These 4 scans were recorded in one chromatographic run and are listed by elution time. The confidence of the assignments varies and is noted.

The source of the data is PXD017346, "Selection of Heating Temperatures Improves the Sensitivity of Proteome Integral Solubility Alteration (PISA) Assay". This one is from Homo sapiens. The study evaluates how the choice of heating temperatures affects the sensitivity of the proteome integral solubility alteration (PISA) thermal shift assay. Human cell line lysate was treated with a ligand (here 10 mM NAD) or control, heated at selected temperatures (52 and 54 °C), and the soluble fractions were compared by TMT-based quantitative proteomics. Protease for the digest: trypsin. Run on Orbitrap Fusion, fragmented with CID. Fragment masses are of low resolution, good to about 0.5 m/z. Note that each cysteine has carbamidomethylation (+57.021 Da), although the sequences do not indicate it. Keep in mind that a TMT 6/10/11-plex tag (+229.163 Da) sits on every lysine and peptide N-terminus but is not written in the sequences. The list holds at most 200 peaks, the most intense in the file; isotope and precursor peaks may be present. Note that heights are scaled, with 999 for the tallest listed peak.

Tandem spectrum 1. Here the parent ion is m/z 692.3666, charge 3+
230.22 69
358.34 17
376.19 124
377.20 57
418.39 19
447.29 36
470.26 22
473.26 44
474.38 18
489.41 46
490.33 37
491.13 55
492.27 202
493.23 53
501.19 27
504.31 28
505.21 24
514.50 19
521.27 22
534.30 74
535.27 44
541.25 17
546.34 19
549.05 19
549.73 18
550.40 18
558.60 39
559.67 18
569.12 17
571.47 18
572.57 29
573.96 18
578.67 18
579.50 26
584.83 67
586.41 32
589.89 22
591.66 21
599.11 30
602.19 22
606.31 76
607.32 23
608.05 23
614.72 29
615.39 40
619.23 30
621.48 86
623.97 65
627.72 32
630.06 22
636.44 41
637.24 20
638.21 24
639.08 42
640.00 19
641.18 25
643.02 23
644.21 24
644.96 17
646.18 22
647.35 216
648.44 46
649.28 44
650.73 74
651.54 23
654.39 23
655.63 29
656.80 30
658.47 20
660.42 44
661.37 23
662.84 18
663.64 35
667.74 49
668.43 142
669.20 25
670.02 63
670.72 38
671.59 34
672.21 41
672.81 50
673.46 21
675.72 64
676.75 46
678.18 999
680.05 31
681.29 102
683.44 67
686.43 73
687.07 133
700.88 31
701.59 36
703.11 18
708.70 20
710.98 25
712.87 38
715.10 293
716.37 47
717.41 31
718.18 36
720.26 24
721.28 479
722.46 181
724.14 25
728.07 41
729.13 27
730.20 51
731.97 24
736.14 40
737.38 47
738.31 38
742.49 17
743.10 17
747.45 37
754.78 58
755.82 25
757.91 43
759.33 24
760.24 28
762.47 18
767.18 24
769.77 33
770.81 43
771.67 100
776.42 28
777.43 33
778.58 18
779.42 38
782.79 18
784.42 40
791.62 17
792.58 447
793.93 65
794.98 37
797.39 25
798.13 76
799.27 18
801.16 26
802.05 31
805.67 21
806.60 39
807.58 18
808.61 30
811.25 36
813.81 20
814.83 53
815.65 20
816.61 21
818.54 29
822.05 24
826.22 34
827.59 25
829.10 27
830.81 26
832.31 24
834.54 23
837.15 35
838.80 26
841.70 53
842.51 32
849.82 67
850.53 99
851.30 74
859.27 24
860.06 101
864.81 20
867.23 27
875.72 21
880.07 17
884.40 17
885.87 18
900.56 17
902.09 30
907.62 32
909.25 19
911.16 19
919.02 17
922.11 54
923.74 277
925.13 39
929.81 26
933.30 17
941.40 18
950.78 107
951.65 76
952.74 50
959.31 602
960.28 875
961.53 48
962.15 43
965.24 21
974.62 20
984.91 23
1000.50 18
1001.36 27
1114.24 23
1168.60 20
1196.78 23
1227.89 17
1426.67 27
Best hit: FDNDLQLAMELSAK with a sodium ion in place of a proton (+21.982 Da) (unlocalised)
Est. probability: 0.90
Ion assignments:
m/z 376.19: y1
m/z 447.29: y2
m/z 534.30: y3
m/z 647.35: y4
m/z 1000.50: y7
m/z 621.48: y9++
m/z 678.18: y10++
m/z 792.58: y12++
m/z 492.27: b2
m/z 606.31: b3
m/z 721.28: b4
m/z 715.10: b10++
m/z 771.67: b11++
m/z 850.53: b13++
m/z 493.23: b2 iso1
m/z 607.32: b3 iso1
m/z 648.44: y4 iso1
m/z 722.46: b4 iso1

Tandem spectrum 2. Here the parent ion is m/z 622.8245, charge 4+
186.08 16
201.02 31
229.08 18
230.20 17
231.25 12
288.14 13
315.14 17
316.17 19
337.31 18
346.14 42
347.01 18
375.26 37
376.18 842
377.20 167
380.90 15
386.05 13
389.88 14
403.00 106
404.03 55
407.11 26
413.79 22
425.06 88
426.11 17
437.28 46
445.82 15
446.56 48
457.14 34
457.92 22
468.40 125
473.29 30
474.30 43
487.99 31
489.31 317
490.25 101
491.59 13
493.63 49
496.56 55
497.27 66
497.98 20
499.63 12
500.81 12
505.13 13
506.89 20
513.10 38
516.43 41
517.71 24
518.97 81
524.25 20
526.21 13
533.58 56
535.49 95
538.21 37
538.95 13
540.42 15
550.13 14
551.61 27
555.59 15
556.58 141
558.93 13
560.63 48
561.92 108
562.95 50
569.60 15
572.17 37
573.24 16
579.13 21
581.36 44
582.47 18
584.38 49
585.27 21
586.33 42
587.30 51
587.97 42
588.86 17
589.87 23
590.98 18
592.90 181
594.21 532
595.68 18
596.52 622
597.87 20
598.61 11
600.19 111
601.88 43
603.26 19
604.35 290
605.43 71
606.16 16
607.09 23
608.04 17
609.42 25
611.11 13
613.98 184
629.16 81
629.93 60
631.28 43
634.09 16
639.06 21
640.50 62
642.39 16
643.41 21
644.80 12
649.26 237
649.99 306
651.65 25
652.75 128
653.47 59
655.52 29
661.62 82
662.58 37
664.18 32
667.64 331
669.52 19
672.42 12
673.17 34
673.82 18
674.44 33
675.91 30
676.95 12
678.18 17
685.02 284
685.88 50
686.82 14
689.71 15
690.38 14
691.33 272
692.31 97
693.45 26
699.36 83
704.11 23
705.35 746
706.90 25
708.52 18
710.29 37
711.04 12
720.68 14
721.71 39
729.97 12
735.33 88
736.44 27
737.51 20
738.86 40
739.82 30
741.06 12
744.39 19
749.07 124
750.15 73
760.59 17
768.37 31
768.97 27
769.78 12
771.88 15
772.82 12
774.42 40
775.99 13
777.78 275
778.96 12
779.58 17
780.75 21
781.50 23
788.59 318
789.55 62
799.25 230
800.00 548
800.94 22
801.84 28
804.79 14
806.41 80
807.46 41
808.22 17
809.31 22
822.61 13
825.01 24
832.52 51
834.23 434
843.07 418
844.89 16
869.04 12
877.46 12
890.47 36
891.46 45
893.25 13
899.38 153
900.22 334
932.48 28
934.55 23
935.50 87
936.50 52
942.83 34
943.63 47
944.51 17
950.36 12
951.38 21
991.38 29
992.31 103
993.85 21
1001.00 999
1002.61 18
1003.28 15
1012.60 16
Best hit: GWFDAEGQALDGVSISDLK with a sodium ion in place of a proton (+21.982 Da) (unlocalised)
Est. probability: 0.90
Ion assignments:
m/z 376.18: y1
m/z 489.31: y2
m/z 604.35: y3
m/z 691.33: y4
m/z 403.00: y5++
m/z 891.46: y6
m/z 592.90: y9++
m/z 649.26: y10++
m/z 685.02: y11++
m/z 749.07: y12++
m/z 777.78: y13++
m/z 473.29: b2
m/z 735.33: b4
m/z 806.41: b5
m/z 468.40: b6++
m/z 992.31: b7
m/z 596.52: b9++
m/z 652.75: b10++
m/z 799.25: b13++
m/z 843.07: b14++
m/z 899.38: b15++
m/z 377.20: y1 iso1
m/z 490.25: y2 iso1
m/z 605.43: y3 iso1
m/z 692.31: y4 iso1
m/z 736.44: b4 iso1
m/z 807.46: b5 iso1

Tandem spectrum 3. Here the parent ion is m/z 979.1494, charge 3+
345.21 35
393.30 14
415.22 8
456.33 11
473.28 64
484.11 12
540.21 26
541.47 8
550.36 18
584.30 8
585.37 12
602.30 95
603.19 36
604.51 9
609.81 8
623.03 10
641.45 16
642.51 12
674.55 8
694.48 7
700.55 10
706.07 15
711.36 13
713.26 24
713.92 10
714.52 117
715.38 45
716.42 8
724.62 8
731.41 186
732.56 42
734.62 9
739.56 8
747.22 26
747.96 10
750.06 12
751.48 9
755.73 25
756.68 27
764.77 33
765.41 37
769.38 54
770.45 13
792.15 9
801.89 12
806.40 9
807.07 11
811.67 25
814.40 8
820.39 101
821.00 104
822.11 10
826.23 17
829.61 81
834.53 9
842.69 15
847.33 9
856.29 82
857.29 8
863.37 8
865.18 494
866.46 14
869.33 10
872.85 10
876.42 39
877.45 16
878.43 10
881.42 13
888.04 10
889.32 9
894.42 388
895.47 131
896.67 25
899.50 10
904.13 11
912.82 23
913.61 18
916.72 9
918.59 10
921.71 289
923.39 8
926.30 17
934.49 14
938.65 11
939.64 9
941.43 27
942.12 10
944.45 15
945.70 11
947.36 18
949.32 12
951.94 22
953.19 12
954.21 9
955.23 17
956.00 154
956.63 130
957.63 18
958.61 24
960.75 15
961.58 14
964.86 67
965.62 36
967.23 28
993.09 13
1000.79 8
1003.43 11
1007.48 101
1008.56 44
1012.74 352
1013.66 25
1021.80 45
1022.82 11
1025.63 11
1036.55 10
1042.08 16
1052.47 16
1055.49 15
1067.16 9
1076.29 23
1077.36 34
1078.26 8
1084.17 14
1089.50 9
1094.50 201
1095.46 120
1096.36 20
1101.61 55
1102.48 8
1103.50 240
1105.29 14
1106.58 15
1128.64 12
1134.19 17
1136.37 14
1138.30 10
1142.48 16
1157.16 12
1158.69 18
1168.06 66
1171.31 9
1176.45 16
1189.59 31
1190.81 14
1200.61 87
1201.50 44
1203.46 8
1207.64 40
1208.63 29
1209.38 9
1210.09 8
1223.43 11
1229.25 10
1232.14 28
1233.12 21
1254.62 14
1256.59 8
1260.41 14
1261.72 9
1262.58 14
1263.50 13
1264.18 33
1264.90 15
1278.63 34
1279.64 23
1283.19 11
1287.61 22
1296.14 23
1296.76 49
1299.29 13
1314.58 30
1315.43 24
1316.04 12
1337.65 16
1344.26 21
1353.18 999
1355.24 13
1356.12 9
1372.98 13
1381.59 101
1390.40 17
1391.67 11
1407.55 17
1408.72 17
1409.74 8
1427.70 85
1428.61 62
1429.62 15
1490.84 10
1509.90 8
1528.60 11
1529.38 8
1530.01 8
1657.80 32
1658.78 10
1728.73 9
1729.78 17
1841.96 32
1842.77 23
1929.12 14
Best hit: YFTQGN[+0.9840]CVNLTEALSLYEEQLGR
Est. probability: 0.98
Ion assignments:
m/z 345.21: y3
m/z 473.28: y4
m/z 602.30: y5
m/z 731.41: y6
m/z 894.42: y7
m/z 1007.48: y8
m/z 1094.50: y9
m/z 1207.64: y10
m/z 1278.63: y11
m/z 811.67: y14++
m/z 540.21: b2
m/z 769.38: b4
m/z 941.43: b6
m/z 1101.61: b7
m/z 1200.61: b8
m/z 1314.58: b9
m/z 1427.70: b10
m/z 714.52: b10++
m/z 764.77: b11++
m/z 1657.80: b12
m/z 829.61: b12++
m/z 865.18: b13++
m/z 1841.96: b14
m/z 921.71: b14++
m/z 1103.50: b17++
m/z 1232.14: b19++
m/z 1296.14: b20++
m/z 1381.59: b22++
m/z 713.26: y6-H2O
m/z 876.42: y7-H2O
m/z 820.39: b12-H2O++
m/z 956.00: b15-H2O++
m/z 1012.74: b16-H2O++
m/z 856.29: b13-H2O++ or b13-NH3++
m/z 603.19: y5 iso1
m/z 732.56: y6 iso1
m/z 770.45: b4 iso1
m/z 877.45: y7-H2O iso1
m/z 895.47: y7 iso1
m/z 1008.56: y8 iso1
m/z 1095.46: y9 iso1
m/z 1102.48: b7 iso1
m/z 1201.50: b8 iso1
m/z 1208.63: y10 iso1
m/z 1279.64: y11 iso1
m/z 1315.43: b9 iso1
m/z 1428.61: b10 iso1
m/z 1658.78: b12 iso1
m/z 1842.77: b14 iso1

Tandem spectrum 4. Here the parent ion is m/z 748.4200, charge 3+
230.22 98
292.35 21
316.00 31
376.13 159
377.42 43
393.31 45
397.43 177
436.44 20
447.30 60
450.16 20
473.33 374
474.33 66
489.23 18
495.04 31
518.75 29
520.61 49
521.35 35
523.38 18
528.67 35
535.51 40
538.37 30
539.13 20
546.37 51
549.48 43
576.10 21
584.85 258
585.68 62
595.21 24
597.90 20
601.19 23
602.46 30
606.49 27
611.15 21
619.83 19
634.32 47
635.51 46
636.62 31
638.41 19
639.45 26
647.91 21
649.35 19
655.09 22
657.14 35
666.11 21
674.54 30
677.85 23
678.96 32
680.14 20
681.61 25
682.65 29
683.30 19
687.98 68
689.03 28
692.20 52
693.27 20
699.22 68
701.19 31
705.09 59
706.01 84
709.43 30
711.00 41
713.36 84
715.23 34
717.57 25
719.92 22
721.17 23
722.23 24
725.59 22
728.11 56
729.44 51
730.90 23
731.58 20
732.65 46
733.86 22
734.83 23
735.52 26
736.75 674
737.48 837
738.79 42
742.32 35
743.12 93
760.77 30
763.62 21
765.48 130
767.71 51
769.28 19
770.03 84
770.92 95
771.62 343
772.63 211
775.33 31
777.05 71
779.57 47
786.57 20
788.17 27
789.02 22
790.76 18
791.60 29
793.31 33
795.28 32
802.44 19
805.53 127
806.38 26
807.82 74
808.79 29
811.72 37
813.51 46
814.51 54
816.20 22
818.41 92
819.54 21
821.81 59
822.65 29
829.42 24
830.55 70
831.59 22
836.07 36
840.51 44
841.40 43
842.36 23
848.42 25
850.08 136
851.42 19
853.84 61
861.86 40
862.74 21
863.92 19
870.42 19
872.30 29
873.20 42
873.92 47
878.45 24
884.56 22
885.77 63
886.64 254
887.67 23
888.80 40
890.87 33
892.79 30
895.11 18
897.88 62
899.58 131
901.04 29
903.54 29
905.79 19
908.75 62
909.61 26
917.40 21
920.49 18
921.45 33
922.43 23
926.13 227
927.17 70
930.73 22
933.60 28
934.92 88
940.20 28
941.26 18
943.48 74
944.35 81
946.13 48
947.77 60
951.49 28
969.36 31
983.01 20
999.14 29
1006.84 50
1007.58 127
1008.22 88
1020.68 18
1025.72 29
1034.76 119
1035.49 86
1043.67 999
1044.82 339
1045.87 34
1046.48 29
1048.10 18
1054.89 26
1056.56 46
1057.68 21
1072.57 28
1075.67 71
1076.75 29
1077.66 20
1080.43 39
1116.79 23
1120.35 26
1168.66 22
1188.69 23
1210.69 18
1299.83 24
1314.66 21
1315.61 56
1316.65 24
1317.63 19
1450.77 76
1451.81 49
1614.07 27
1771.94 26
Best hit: none found